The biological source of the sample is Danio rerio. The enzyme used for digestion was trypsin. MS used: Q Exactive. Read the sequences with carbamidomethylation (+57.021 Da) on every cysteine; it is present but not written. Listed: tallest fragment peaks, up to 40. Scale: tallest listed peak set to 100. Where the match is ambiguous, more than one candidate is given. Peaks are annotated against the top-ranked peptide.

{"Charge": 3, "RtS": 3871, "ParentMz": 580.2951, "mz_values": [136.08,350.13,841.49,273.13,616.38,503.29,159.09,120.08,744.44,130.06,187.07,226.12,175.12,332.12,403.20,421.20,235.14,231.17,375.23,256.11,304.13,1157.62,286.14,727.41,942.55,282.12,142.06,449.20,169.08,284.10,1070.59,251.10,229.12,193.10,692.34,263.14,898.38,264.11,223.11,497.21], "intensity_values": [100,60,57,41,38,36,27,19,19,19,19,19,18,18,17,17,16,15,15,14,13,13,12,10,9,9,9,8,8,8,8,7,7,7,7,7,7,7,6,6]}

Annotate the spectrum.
[(175.12, "y1+ +R"), (375.23, "y3+ +SI"), (503.29, "y4+ +Q"), (616.38, "y5+ +I"), (744.44, "y6+ +Q"), (841.49, "y7+ +P"), (1070.59, "y9+ +QT"), (1157.62, "y10+ +S"), (898.38, "b8+"), (727.41, "y6-NH3+"), (284.10, "b2-NH3+"), (273.13, "a2+"), (226.12, "internal-PQ"), (264.11, "internal-GSH-H2O"), (282.12, "internal-GSH"), (159.09, "immonium W")]

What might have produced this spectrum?
NWGSHSQTPQIQSIR, probable

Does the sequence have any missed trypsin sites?
None were missed.

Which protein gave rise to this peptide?
Crystallin, beta A1, like 1 (cryba1l1, A0A8M1N5I8), residues 190 to 204.

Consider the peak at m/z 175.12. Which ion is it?
The ion y1+ accounts for m/z 175.12: the last residue (R), charge 1+.